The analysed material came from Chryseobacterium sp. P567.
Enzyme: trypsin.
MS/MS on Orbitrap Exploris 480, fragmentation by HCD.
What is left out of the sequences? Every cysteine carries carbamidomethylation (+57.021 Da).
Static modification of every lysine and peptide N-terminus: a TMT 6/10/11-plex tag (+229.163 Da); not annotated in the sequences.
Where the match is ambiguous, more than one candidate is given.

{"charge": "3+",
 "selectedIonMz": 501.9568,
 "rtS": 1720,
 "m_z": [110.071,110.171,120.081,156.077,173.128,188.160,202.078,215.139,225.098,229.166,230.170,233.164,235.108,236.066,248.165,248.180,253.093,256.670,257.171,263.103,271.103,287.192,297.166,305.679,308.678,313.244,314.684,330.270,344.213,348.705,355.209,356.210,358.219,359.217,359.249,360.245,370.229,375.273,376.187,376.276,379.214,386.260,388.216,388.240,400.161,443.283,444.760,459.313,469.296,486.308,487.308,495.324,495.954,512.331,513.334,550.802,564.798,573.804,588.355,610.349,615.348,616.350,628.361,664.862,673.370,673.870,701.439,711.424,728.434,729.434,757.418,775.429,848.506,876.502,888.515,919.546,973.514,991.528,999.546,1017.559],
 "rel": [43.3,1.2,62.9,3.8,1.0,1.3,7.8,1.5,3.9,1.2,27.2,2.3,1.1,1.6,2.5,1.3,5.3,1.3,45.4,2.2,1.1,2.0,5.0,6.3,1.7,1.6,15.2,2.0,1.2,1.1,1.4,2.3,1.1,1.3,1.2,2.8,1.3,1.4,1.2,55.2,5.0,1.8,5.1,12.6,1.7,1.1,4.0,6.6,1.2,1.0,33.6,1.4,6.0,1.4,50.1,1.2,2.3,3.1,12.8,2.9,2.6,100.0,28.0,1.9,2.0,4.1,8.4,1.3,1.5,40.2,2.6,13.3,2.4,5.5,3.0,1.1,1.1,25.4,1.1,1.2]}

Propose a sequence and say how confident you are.
GTVELFDHK
Match probability: 99%

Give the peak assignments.
110.071: imm. H, 120.081: imm. F, 225.098: int(DH-CO), 230.170: whole tag, 235.108: int(FD-CO), 253.093: int(DH), 257.171: y2++, 263.103: int(FD), 287.192: b1, 305.679: y3-H2O++, 314.684: y3++, 359.249: y1-NH3, 360.245: a2, 370.229: b2-H2O, 376.187: int(LFD), 376.276: y1, 379.214: y4-H2O++, 388.216: y4++, 388.240: b2, 400.161: int(FDH), 444.760: y5++, 459.313: a3, 469.296: b3-H2O, 487.308: b3, 495.324: y2-H2O, 495.954: prec-H2O+++, 513.334: y2, 564.798: b8++, 588.355: a4, 610.349: y3-H2O, 616.350: b4, 628.361: y3, 701.439: a5, 711.424: b5-H2O, 729.434: b5, 757.418: y4-H2O, 775.429: y4, 848.506: a6, 876.502: b6, 888.515: y5, 973.514: b7-H2O, 991.528: b7, 999.546: y6-H2O, 1017.559: y6

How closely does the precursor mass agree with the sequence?
The calculated m/z comes out at 501.9572, for an error of -0.9 ppm.